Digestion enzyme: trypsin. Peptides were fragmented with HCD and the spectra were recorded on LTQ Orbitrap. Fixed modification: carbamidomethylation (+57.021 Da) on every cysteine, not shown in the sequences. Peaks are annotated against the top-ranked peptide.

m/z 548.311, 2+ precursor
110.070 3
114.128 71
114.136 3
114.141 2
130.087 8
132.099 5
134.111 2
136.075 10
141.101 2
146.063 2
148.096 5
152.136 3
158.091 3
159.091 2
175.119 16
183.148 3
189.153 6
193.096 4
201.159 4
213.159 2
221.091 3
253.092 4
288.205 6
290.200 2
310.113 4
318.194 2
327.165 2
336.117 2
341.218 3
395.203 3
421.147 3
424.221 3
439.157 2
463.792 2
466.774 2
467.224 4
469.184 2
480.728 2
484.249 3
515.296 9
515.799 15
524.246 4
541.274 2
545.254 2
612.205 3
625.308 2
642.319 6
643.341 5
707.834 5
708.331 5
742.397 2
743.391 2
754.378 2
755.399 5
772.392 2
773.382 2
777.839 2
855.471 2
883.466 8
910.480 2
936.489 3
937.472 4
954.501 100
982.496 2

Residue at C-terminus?
Residue: arginine (R).

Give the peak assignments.
y1 +R 175.119
y4 +PPD 484.249
y5 +G 541.274
y6 +T 642.319
y7 +I 755.399
y8 +Q 883.466
y9 +A 954.501
b2 +(+28.03)-IA 213.159
b3 +Q 341.218
y1-NH3 158.091
y4-NH3 467.224
y5-NH3 524.246
y9-H2O 936.489
y9-NH3 937.472
a1 114.128

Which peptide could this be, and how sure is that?
  (+28.03)-IAQITGPPDR: 0.90

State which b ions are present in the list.
b2 and b3.

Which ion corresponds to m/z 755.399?
m/z 755.399 = y7; the last 7 residues (ITGPPDR), charge 1+.